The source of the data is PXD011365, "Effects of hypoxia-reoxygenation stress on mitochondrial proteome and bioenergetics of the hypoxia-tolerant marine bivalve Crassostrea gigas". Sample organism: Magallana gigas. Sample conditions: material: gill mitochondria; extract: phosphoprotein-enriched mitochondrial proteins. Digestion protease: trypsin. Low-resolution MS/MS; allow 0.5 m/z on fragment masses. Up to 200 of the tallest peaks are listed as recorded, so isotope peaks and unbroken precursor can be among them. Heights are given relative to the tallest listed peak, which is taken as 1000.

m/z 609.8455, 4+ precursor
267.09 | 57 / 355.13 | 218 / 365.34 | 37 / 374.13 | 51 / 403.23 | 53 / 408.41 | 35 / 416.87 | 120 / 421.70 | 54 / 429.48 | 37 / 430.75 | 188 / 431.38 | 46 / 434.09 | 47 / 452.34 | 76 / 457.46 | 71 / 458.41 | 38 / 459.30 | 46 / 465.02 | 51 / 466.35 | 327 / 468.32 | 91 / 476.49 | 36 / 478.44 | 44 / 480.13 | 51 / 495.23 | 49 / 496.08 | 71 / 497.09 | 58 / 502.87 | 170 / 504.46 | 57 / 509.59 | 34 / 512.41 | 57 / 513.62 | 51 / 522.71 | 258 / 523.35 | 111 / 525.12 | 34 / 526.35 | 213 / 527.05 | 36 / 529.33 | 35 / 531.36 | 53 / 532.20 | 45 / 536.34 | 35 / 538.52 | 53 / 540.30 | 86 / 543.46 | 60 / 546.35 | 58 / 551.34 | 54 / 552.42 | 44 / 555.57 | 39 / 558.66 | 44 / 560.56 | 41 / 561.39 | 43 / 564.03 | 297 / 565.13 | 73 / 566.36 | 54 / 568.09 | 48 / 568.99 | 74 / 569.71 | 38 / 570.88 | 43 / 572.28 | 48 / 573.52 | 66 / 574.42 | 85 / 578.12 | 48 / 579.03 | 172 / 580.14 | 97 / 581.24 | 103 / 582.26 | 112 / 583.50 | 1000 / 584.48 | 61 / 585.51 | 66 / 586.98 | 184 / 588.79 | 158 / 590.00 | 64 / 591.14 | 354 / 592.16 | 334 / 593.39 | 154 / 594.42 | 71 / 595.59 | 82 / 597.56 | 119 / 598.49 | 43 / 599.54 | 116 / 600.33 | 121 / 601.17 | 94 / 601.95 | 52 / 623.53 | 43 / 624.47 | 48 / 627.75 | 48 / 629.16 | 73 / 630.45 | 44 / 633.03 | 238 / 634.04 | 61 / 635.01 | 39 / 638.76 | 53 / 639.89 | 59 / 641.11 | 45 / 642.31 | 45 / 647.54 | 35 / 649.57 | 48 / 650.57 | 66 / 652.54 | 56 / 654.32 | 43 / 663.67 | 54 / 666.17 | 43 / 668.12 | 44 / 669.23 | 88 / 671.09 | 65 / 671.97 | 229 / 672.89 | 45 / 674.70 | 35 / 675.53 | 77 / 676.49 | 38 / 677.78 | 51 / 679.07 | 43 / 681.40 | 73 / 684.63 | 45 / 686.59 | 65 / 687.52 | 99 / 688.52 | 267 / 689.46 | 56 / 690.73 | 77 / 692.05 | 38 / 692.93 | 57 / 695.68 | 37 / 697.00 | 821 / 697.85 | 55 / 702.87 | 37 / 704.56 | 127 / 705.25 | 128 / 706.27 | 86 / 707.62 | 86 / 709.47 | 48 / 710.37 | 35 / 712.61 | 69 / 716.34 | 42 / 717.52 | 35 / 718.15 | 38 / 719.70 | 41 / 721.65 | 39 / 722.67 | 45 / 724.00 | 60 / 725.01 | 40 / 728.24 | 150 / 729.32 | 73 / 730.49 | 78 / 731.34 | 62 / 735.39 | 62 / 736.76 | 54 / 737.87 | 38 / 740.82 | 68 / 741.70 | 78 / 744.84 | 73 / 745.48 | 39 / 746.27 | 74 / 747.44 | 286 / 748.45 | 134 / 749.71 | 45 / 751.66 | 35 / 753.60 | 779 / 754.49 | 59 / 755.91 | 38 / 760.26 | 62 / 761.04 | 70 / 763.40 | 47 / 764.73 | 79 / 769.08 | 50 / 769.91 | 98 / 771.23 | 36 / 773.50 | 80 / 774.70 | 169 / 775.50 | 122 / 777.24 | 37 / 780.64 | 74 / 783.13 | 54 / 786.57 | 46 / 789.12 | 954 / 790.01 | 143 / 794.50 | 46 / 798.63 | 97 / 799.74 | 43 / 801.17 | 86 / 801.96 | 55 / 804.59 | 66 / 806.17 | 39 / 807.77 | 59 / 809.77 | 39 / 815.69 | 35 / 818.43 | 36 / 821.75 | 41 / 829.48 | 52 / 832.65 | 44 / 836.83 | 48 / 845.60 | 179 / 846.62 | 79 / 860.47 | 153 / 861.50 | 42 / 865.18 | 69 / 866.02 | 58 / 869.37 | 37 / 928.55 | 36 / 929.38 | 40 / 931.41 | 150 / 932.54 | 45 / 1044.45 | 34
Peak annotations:
430.75 b9++
466.35 b10++
468.32 y4
502.87 y13+++
522.71 b11++
581.24 y5
586.98 b12++
633.03 y11++
697.00 y12++
707.62 b14++
747.44 b8
748.45 b8 M+1
753.60 y13++
789.12 y14++
845.60 y15++
860.47 b9
861.50 b9 M+1
931.41 b10
932.54 b10 M+1
First choice: SGPHPASLLALQQITDLLLPHSK, 99%
PTMs: none
Matched intensity: 28%
Cleavages seen: 8 of 22
Observed mass: 2435.353 Da